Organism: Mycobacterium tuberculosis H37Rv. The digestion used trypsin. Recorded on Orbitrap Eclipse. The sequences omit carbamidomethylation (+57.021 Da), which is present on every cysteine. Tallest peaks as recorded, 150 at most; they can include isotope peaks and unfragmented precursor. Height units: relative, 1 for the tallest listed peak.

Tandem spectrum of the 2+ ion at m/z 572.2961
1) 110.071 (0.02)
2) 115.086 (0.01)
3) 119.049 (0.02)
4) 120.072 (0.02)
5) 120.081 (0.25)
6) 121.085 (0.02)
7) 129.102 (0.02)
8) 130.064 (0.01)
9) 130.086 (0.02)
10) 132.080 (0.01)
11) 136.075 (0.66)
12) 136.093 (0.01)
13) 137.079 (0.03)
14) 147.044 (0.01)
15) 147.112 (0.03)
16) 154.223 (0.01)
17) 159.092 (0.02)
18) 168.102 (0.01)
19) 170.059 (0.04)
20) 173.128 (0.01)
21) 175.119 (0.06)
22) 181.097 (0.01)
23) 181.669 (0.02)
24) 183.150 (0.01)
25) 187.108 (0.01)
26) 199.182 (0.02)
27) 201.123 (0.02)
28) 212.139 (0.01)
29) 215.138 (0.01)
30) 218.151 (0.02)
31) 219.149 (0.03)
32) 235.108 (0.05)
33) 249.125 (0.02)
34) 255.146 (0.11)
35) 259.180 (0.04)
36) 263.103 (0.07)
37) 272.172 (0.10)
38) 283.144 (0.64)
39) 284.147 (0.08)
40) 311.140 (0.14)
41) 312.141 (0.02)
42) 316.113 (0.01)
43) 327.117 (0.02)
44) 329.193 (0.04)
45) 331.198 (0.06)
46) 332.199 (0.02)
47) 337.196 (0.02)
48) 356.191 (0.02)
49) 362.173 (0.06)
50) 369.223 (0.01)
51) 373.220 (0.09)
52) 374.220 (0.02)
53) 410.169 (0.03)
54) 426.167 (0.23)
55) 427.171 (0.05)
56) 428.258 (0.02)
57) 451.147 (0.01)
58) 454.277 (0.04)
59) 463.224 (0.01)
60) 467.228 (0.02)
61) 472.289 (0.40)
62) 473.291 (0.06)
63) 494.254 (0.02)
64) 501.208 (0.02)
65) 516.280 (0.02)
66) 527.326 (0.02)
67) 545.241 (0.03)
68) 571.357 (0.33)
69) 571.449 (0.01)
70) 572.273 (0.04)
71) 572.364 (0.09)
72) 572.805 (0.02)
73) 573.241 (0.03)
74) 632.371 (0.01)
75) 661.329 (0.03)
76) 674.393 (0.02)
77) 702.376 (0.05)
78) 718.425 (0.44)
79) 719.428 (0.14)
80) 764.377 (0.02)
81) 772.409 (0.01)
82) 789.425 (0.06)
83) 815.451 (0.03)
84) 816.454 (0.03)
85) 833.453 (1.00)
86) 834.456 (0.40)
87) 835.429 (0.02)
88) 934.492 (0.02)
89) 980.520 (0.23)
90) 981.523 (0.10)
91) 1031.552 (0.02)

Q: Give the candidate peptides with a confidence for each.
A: YFDFVVTPR (99%)

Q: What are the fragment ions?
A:
  120.08 F immonium
  121.09 F immonium 13C
  136.08 Y immonium
  137.08 Y immonium 13C
  173.13 int VT-CO
  175.12 y1
  201.12 int VT
  235.11 int FD-CO
  255.15 y2-NH3
  263.10 int FD
  272.17 y2
  283.14 a2
  284.15 a2 13C
  311.14 b2
  312.14 b2 13C
  356.19 y3-NH3
  362.17 int DFV
  373.22 y3
  374.22 y3 13C
  410.17 int FDF
  426.17 b3
  427.17 b3 13C
  454.28 y4-H2O
  472.29 y4
  473.29 y4 13C
  718.43 y6
  719.43 y6 13C
  833.45 y7
  834.46 y7 13C
  980.52 y8
  981.52 y8 13C

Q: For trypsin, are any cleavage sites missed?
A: Zero.

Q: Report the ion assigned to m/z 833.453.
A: Identity of m/z 833.453: y7 - the last 7 residues (DFVVTPR), charge 1+.

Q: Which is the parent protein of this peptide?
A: Multidomain regulatory protein Rv1364c (Rv1364c, P9WLZ7), residues 105 to 113.